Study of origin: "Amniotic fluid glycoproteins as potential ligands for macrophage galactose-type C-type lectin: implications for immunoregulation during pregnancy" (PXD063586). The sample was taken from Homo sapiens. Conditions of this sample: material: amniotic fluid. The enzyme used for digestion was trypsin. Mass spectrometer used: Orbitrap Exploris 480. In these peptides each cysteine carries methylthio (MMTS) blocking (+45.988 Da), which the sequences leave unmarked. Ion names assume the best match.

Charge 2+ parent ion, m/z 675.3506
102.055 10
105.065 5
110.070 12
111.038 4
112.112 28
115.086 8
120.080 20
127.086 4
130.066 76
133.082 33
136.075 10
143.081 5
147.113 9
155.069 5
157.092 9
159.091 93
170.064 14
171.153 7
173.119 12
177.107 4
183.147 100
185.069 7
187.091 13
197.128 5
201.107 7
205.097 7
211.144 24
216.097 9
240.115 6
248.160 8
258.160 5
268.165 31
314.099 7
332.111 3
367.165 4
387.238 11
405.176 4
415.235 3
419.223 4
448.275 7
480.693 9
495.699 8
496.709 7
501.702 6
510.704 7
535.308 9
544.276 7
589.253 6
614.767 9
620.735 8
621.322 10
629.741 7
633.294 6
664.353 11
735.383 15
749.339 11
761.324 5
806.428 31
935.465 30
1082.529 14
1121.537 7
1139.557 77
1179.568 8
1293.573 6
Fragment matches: 147.113 is y1, 248.160 is y2, 448.275 is y4, 535.308 is y5, 664.353 is y6, 735.383 is y7, 806.428 is y8, 935.465 is y9, 1082.529 is y10, 1139.557 is y11, 211.144 is b2, 268.165 is b3, 415.235 is b4, 544.276 is b5, 1121.537 is y11-H2O, 183.147 is a2, 387.238 is a4, 115.086 is int(AA-CO), 143.081 is int(AA), 205.097 is int(GF), 405.176 is int(GFEA), 102.055 is imm. E, 120.080 is imm. F
ID: [+26.0157]-ALGFEAAESSLTK [moderate, 75%]